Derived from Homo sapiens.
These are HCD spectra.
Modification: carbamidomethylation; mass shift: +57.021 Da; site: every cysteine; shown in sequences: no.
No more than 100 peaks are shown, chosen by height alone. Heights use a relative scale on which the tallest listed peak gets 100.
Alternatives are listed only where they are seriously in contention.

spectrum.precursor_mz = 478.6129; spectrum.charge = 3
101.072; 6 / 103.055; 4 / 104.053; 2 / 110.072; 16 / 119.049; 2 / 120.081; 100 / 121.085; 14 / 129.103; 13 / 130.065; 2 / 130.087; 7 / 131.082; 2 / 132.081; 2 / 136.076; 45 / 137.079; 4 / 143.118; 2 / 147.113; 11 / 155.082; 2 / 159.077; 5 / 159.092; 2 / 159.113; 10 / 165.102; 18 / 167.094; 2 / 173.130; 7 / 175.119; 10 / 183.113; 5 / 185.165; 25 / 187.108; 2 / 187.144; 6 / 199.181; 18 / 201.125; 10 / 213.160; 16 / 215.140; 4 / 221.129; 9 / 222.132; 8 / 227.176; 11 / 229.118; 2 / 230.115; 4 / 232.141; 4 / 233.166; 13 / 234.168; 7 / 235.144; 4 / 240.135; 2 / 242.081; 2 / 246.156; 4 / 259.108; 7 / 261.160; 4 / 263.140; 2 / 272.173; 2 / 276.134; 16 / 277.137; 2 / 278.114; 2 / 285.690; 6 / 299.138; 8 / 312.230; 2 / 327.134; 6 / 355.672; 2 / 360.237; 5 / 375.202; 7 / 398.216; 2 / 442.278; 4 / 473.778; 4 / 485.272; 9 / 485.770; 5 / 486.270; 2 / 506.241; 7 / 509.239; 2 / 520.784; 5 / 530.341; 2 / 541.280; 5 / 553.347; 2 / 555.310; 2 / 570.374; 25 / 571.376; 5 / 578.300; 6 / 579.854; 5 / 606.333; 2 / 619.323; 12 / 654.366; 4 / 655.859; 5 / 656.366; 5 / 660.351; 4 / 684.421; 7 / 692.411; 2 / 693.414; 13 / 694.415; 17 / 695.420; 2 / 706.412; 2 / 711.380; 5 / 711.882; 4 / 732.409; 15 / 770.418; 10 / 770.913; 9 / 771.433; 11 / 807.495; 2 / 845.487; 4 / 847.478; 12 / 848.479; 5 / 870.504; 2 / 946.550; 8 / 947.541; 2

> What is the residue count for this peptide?
It contains 12 residues.

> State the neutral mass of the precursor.
Using (m/z − 1.00728) × 3, the mass is 1432.817 Da.

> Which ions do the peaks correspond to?
m/z 147.113: y1
m/z 360.237: y3
m/z 570.374: y5
m/z 285.690: y5 2+
m/z 684.421: y6
m/z 847.478: y7
m/z 946.550: y8
m/z 473.778: y8 2+
m/z 579.854: y10 2+
m/z 276.134: b2
m/z 375.202: b3
m/z 129.103: y1-H2O
m/z 130.087: y1-NH3
m/z 553.347: y5-NH3
m/z 259.108: b2-NH3
m/z 732.409: b6-H2O
m/z 312.230: internal VIV
m/z 101.072: Q immonium
m/z 120.081: F immonium
m/z 136.076: Y immonium
m/z 121.085: F immonium 13C
m/z 137.079: Y immonium 13C
m/z 277.137: b2 13C
m/z 571.376: y5 13C
m/z 848.479: y7 13C

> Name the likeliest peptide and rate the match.
FQVIVYNPLGRK (prob. 0.99)

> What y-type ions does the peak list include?
y1, y3, y5, y6, y7, y8 and y10.

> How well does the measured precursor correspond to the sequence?
By calculation the m/z is 478.6136, which means an error of -1.5 ppm.

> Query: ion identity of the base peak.
That peak, m/z 120.081, is F immonium: the immonium ion of phenylalanine.

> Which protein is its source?
Lysosomal alpha-mannosidase (MAN2B1, O00754), residues 510 to 521.